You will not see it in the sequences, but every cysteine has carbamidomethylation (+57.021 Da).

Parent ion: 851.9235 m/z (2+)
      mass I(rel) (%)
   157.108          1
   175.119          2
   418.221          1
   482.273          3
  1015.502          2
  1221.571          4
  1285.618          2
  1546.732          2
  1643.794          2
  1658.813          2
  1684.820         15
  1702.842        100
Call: RPIDTLTETEEGWR
ID confidence: probable
Molecular formula: C73H115N21O26 | Calculated monoisotopic mass: 1701.8322 Da | Mass error: +0.1 ppm | Explained intensity: 84% | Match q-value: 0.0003 | Source protein: Probable phosphoglycerate mutase GpmB (gpmB, A0A7H8U952) | Organism: Enterobacter cloacae | Observed mass: 1701.832 Da | Order not fixed by the main ion series: P2-D4, T5-E11, G12-W13
Ions assigned: 175.119 y_1, 418.221 y_3, 1221.571 y_10, 1546.732 y_13, 482.273 b_4, 1285.618 b_11, 157.108 y_1-H2O, 1702.842 precursor

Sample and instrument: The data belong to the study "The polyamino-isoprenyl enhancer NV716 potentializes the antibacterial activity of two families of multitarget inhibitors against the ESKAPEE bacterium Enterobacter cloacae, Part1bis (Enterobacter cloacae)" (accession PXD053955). The origin of the sample is Enterobacter cloacae. The study tests whether the membrane-permeabilizing enhancer NV716 lets oxadiazolone (OX) and cyclipostin/cyclophostin (CyC) inhibitors act on Enterobacter cloacae. It identifies their protein targets by click-chemistry activity-based protein profiling. Cultures were treated with alkyne probes iBPyneOX or CyC32yne plus NV716, or DMSO plus NV716 as the control. Biotin-clicked proteins were enriched on streptavidin and compared by label-free quantification. The sample: strain: ATCC 23355; material: cell lysate; extract: streptavidin enrichment of click-labelled proteins. The digestion used trypsin. The peptides were measured on Q Exactive Plus. Note that fragments of known charge are reported as if singly charged.